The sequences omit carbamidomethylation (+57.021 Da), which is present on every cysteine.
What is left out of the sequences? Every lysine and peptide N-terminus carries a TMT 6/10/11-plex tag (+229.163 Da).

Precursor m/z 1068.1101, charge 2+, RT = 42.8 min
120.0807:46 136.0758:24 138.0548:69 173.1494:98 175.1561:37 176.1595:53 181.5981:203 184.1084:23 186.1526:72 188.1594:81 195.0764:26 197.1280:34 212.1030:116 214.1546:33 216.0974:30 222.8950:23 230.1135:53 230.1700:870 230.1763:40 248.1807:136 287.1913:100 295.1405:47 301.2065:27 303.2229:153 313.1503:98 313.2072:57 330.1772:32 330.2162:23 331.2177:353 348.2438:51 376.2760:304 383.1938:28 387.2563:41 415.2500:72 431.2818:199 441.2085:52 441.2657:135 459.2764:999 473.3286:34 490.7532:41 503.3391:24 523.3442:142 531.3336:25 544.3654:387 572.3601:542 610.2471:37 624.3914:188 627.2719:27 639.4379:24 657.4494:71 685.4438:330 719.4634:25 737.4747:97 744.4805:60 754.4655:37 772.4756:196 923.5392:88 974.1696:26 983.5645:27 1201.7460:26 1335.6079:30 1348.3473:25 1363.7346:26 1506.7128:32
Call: TQILSPNTQGELTFK - 0.99
Modifications: only the fixed ones
Chemical formula: C90[13C]8H161N21[15N]2O29
Precursor error: +0.8 ppm
Bonds covered: 11 of 14
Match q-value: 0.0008
Protein match: N-acetylgalactosamine kinase (Galk2, Q5XIG6)
Protein positions: 313-327
Taxon: Rattus norvegicus
Residues the ladder does not order: P6-N7, T8-Q9, G10-E11
What each peak is:
120.0807 46 imm(F)
136.0758 24 unknown
138.0548 69 unknown
173.1494 98 unknown
175.1561 37 unknown
176.1595 53 unknown
181.5981 203 unknown
184.1084 23 PN-CO internal
186.1526 72 unknown
188.1594 81 unknown
195.0764 26 unknown
197.1280 34 unknown
212.1030 116 PN internal
214.1546 33 unknown
216.0974 30 NT internal
222.8950 23 unknown
230.1135 53 TQ internal
230.1700 870 whole tag
230.1763 40 unknown
248.1807 136 unknown
287.1913 100 unknown
295.1405 47 PNT-H2O internal
301.2065 27 unknown
303.2229 153 a1
313.1503 98 PNT internal
313.2072 57 unknown
330.1772 32 unknown
330.2162 23 unknown
331.2177 353 b1
348.2438 51 unknown
376.2760 304 y1
383.1938 28 unknown
387.2563 41 unknown
415.2500 72 unknown
431.2818 199 a2
441.2085 52 PNTQ internal
441.2657 135 b2-H2O
459.2764 999 b2
473.3286 34 unknown
490.7532 41 unknown
503.3391 24 unknown
523.3442 142 y2
531.3336 25 unknown
544.3654 387 a3
572.3601 542 b3
610.2471 37 unknown
624.3914 188 y3
627.2719 27 PNTQGE internal
639.4379 24 unknown
657.4494 71 a4
685.4438 330 b4
719.4634 25 y4-H2O
737.4747 97 y4
744.4805 60 a5
754.4655 37 b5-H2O
772.4756 196 b5
923.5392 88 y6
974.1696 26 unknown
983.5645 27 b7
1201.7460 26 unknown
1335.6079 30 unknown
1348.3473 25 unknown
1363.7346 26 y10
1506.7128 32 unknown

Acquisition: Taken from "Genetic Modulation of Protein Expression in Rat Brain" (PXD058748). The sample under study is from Rattus norvegicus. Experimental condition: material: whole brain. The protein sample was treated with trypsin for digestion. Measured on Orbitrap Fusion (HCD).